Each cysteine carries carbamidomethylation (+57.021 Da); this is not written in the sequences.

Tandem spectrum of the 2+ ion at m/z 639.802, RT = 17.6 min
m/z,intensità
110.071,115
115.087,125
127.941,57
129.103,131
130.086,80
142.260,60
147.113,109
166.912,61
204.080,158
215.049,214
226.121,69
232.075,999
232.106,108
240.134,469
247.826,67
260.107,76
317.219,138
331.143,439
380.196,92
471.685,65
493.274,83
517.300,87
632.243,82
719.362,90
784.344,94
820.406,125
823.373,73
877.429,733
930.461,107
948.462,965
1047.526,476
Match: ACVAGTSDAEAVK (confident, 99%)
Backbone bonds with an ion: 8 of 12
Neutral mass: 1277.589 Da
Order not shown by the fragments: A1-C2, S7-D8, A9-E10, A11-V12
Fragment matches: 232.075: b2; 948.462: y10; 877.429: y9; 1047.526: y11; 331.143: b3; 204.080: a2; 317.219: y3; 129.103: y1-H2O; 820.406: y8; 147.113: y1; 930.461: y10-H2O; 719.362: y7; 517.300: y5; 130.086: y1-NH3; 260.107: internal CV

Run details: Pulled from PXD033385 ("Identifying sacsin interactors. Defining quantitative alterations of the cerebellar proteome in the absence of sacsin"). Organisms in this study: Homo sapiens and Mus musculus. Experimental condition: strain: C57BL/6; material: cerebellum; genotype: Sacs knockout; extract: whole tissue lysate (8 M urea); method: Orbitrap Exploris 480. Enzymatic digestion was performed using trypsin. Method used for fragmentation: HCD.